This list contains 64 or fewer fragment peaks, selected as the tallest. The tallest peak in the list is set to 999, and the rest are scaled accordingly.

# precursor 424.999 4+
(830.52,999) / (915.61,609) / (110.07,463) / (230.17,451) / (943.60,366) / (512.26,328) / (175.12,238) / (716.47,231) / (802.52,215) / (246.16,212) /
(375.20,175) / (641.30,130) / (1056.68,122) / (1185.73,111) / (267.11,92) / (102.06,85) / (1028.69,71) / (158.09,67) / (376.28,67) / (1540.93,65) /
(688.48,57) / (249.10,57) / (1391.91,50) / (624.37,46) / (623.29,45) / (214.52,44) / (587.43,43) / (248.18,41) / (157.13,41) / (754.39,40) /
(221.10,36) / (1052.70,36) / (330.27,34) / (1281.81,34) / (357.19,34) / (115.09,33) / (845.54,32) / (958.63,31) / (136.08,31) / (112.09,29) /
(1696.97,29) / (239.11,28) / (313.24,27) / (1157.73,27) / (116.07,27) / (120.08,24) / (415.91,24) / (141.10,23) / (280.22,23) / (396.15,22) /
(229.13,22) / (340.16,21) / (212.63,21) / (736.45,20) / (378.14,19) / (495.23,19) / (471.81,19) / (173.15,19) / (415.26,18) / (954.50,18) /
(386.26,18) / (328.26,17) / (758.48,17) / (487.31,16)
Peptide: [TMT6plex]-K[TMT6plex]ENLLEHEAR
Certainty: secure, 99%
Modifications: a TMT 6/10/11-plex tag on the N-terminus and a TMT 6/10/11-plex tag on K1
Monoisotopic mass: 1695.9674 Da
Backbone bonds with an ion: 9 of 9
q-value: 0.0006
Species: Homo sapiens
Order taken from the database: none
Fragment assignments:
(830.52,999) [b3] / (915.61,609) [a4] / (110.07,463) [imm(H)] / (230.17,451) [tag ion] / (943.60,366) [b4] / (512.26,328) [y4] / (175.12,238) [y1] / (716.47,231) [b2] / (802.52,215) [a3] / (246.16,212) [y2] /
(375.20,175) [y3] / (641.30,130) [y5] / (1056.68,122) [b5] / (1185.73,111) [b6] / (267.11,92) [internal EH] / (102.06,85) [imm(E)] / (1028.69,71) [a5] / (158.09,67) [y1-NH3] / (376.28,67) [?] / (1540.93,65) [?] /
(688.48,57) [a2] / (249.10,57) [internal EH-H2O] / (1391.91,50) [?] / (624.37,46) [?] / (623.29,45) [y5-H2O] / (214.52,44) [?] / (587.43,43) [b1] / (248.18,41) [?] / (157.13,41) [?] / (754.39,40) [y6] /
(221.10,36) [?] / (1052.70,36) [?] / (330.27,34) [?] / (1281.81,34) [?] / (357.19,34) [y3-H2O] / (115.09,33) [?] / (845.54,32) [?] / (958.63,31) [?] / (136.08,31) [?] / (112.09,29) [imm(R-NH3)] /
(1696.97,29) [prec] / (239.11,28) [internal EH-CO] / (313.24,27) [?] / (1157.73,27) [a6] / (116.07,27) [?] / (120.08,24) [?] / (415.91,24) [?] / (141.10,23) [?] / (280.22,23) [?] / (396.15,22) [internal EHE] /
(229.13,22) [y2-NH3] / (340.16,21) [?] / (212.63,21) [?] / (736.45,20) [?] / (378.14,19) [internal EHE-H2O] / (495.23,19) [y4-NH3] / (471.81,19) [?] / (173.15,19) [?] / (415.26,18) [?] / (954.50,18) [?] /
(386.26,18) [?] / (328.26,17) [?] / (758.48,17) [?] / (487.31,16) [?]

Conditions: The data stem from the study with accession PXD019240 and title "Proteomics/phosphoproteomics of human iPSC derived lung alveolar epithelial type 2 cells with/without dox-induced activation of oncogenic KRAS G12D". The sample was prepared from Homo sapiens. Sample conditions: strain: iPSC line with NKX2-1 GFP and SFTPC tdTomato reporters; material: iPSC-derived alveolar epithelial type 2 cells; genotype: doxycycline-inducible KRAS G12D in AAVS1; extract: whole proteome; tmt mix: doxycycline vs vehicle. Protein cleavage by trypsin. Spectrometer: Q Exactive HF-X. Peaks come from MaxQuant's processed lists, in which most multiply charged fragments are given as 1+.